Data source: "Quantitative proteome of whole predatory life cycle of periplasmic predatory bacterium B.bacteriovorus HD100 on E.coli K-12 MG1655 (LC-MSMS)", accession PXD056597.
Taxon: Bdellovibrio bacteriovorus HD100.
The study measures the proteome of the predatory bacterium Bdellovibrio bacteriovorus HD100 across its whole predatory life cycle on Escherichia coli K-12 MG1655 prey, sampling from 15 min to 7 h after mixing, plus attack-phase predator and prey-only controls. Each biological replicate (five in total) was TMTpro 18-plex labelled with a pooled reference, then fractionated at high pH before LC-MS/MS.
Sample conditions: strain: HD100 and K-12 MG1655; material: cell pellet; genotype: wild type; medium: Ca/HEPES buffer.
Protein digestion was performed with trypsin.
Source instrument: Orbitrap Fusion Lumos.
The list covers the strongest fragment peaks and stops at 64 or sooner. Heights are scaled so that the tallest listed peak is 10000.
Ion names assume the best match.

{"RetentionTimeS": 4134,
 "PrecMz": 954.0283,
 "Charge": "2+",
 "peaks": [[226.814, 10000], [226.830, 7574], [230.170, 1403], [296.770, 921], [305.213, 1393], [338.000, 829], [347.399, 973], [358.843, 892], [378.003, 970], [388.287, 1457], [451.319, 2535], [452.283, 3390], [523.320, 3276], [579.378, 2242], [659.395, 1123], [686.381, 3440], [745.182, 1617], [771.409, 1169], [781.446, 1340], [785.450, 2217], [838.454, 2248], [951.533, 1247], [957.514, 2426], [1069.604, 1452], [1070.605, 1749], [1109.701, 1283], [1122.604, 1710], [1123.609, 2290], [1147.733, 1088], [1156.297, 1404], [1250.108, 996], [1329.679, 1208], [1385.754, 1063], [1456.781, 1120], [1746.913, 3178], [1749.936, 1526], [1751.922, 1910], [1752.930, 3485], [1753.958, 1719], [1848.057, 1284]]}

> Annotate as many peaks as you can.
451.32  y1
579.38  y2
781.45  y4
838.45  y5
951.53  y6
1122.60  y8
452.28  b1
523.32  b2
686.38  b3
785.45  b4
1069.60  b7
305.21  whole tag
1070.61  b7 iso1
1123.61  y8 iso1

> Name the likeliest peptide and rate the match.
(tmtpro)-FAYVGNIGSDQK(tmtpro) (99%)

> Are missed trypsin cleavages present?
It has none.

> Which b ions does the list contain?
b1, b2, b3, b4 and b7.

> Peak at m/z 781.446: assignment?
The identity of the m/z 781.446 peak is y4: the last 4 residues (SDQK), charge 1+.

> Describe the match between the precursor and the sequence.
Error -1.3 ppm vs. calculated m/z 954.0296.